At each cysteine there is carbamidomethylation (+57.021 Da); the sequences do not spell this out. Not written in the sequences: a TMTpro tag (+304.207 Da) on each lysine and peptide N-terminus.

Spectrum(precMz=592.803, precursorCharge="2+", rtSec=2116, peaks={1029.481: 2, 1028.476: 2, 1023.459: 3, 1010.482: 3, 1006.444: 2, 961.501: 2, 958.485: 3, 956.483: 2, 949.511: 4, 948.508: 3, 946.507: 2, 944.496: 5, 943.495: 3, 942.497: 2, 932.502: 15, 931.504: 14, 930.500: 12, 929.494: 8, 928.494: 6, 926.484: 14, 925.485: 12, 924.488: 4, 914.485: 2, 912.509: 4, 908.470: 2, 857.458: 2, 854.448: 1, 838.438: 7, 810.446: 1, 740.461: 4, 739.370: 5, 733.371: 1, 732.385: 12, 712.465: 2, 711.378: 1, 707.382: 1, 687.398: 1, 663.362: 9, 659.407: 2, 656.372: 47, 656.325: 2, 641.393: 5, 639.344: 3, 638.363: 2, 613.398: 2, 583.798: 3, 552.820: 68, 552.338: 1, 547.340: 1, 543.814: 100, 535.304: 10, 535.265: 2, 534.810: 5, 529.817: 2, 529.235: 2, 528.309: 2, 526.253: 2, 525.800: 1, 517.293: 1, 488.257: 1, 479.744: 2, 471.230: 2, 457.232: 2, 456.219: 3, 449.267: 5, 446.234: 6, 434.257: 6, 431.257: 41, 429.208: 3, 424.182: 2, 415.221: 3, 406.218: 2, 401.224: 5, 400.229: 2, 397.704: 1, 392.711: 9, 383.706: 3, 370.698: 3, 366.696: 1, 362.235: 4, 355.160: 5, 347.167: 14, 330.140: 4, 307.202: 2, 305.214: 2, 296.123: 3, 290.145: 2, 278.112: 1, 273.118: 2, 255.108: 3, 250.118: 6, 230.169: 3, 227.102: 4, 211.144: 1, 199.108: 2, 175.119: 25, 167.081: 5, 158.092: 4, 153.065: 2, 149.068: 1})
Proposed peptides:
* GS(+79.97)PLVGDR: near certain
Calculated mass: 1183.5923 Da | Explained intensity: 47% | Cleavages seen: 6 of 7 | Source protein: Histone-lysine N-methyltransferase SETD5 (SETD5, Q9C0A6) | Protein positions: 1002-1009 | Precursor neutral mass: 1183.591 Da | Order not fixed by the main ion series: P3-L4
Peaks accounted for: y1-NH3 at 158.092; y1 at 175.119; internal PL at 211.144; y2-NH3 at 273.118; y2 at 290.145; intact tag at 305.214; y3-NH3 at 330.140; y3 at 347.167; b1 at 362.235; y4-NH3 at 429.208; b2-H3PO4 at 431.257; y4 at 446.234; b3-H3PO4 at 528.309; b2 at 529.235; prec-H3PO4^2+ at 543.814; prec-H2O^2+ at 583.798; y6-H2O at 638.363; y6-NH3 at 639.344; b4-H3PO4 at 641.393; y6 at 656.372; a4 at 711.378; b4 at 739.370; b5-H3PO4 at 740.461; a5 at 810.446; b5 at 838.438; b7-H3PO4 at 912.509; b7 at 1010.482

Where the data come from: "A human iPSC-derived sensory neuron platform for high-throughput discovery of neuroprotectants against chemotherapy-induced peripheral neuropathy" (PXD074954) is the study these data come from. The sample comes from Homo sapiens. Conditions of this sample: run type: fraction series; extract: Fe-NTA phosphopeptide enrichment; fraction: 9. Digestion: trypsin. Spectra were recorded on Orbitrap Ascend using HCD fragmentation.